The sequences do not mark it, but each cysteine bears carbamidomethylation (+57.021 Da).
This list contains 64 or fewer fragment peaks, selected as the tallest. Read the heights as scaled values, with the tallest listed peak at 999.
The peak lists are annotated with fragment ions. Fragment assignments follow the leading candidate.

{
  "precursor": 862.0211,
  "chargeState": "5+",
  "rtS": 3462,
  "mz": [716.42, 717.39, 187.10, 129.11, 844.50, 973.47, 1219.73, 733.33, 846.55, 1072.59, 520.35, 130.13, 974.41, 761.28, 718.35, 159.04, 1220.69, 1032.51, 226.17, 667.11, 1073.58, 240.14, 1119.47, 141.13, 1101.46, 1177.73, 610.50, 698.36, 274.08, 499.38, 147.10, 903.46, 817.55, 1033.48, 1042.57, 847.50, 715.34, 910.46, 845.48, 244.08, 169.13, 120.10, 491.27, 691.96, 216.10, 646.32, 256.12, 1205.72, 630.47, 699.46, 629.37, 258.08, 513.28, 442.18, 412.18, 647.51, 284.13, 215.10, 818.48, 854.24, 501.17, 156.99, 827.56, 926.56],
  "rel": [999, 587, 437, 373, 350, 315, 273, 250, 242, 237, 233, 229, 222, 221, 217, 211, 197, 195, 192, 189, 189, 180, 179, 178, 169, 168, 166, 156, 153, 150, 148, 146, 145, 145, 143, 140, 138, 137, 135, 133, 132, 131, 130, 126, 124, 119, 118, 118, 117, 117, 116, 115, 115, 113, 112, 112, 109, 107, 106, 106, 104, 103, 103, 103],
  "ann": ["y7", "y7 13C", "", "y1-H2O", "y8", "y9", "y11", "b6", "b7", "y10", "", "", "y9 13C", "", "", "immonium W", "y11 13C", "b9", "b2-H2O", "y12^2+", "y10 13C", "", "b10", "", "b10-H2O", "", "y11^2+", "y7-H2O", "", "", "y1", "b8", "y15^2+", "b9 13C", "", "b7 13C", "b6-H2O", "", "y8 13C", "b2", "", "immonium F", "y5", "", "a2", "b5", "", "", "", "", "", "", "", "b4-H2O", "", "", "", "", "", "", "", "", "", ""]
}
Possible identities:
1. KDSEWSLGESPAGGEEQDKQNANSQLSTLFVEKPQTGSVK (90%)
Modified residues: none; Chemical formula: C183H289N51O69; Mass error: +0.4 ppm; Share of listed intensity explained: 62%; Cleavages seen: 16 of 39; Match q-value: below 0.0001; Protein match: MyBP-C slow (Mybpc1, G0YZM8); Position in protein: 57-96; Protein's organism: Mus musculus; Order not fixed by the main ion series: K1-D2, S3-W5, P11-Q25, L26-T28, P34-Q35, T36-V39

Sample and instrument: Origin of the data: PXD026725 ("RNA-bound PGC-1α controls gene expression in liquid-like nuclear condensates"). The sample was sourced from Mus musculus. Digested with trypsin. The fragment scans are low resolution (about ±0.5 m/z).